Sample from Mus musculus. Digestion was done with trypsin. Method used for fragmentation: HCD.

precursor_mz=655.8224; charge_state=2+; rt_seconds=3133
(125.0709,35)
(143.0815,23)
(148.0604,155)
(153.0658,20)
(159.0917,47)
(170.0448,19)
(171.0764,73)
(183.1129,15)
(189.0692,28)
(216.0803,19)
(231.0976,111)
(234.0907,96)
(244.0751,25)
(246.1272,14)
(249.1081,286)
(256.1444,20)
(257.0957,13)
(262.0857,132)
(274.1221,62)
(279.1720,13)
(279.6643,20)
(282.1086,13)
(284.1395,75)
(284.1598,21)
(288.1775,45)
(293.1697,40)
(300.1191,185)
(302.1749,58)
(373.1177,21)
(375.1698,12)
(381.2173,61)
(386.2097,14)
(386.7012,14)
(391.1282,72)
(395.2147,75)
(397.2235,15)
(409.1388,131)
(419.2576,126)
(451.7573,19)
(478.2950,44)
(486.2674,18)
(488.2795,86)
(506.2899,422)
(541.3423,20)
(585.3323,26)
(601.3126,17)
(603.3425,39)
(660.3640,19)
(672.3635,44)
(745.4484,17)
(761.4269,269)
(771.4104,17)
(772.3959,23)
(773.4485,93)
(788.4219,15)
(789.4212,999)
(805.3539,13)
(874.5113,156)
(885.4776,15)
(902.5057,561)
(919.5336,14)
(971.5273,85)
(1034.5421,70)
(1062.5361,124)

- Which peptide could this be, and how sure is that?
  {"(tmtpro)-NSPWLC(cam)TE": "99%"}

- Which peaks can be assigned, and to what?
    148.06 y1
  159.09 immonium W
  231.10 y2-H2O
  234.09 int. C(cam)T-CO
  244.08 int. C(cam)T-H2O
  246.13 int. LC(cam)-CO
  249.11 y2
  256.14 int. PW-CO
  262.09 int. C(cam)T
  274.12 int. LC(cam)
  284.14 int. PW
  375.17 int. LC(cam)T
  391.13 y3-H2O
  397.22 int. PWL
  409.14 y3
  419.26 b1
  478.30 a2
  488.28 b2-H2O
  506.29 b2
  585.33 b3-H2O
  603.34 b3
  761.43 a4
  771.41 b4-H2O
  772.40 b4-NH3
  789.42 b4
  805.35 y6
  874.51 a5
  885.48 b5-NH3
  902.51 b5
  1034.54 a6
  1062.54 b6

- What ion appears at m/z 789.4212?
  The ion observed at m/z 789.4212 is b4. It represents the first 4 residues (NSPW), charge 1+.